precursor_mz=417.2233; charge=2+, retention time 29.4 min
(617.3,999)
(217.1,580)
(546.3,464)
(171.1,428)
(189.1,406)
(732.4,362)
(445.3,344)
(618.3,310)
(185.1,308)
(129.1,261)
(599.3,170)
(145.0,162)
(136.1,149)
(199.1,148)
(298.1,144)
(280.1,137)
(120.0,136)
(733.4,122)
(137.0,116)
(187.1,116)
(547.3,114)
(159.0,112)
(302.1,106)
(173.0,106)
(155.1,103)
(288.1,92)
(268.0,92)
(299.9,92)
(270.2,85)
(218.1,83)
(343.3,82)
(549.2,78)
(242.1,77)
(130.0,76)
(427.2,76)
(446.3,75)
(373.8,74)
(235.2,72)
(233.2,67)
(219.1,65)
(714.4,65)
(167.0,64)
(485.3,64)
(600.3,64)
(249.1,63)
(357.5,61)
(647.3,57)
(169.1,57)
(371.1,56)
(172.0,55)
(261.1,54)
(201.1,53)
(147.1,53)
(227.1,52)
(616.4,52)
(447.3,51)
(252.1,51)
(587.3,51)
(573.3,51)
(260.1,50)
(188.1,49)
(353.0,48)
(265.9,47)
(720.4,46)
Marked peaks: y1 at 185.1, y2 at 298.1, y3 at 445.3, y4 at 546.3, y5 at 617.3, y6 at 732.4, b2 at 217.1, b3 at 288.1, y2-H2O at 280.1, y3-H2O at 427.2, y5-H2O at 599.3, y6-H2O at 714.4, b2-H2O at 199.1, b3-H2O at 270.2, b4-H2O at 371.1, a2 at 189.1, a3 at 260.1, immonium F at 120.0, y3 isotope at 446.3, y4 isotope at 547.3, y5 isotope at 618.3, y6 isotope at 733.4
Potential peptides: {"TDATFIR[+10.0083]": "very high, 99%"}
PTMs: a heavy SILAC label on R7 | Molecular formula: C30[13C]6H58N6[15N]4O12 | Precursor error: +0.3 ppm | Matched intensity: 59% | Backbone bonds with an ion: 6 of 6 | Measured neutral mass: 832.432 Da | Residues whose order the peaks leave open: none

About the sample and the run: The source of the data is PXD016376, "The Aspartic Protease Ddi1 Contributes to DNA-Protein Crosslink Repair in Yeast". The sample under study is from Saccharomyces cerevisiae. Sample conditions: material: chromatin fraction. Digestion protease: trypsin. MS2 spectra: HCD, acquired on Orbitrap Fusion. Expect fragment mass errors of up to 0.5 m/z.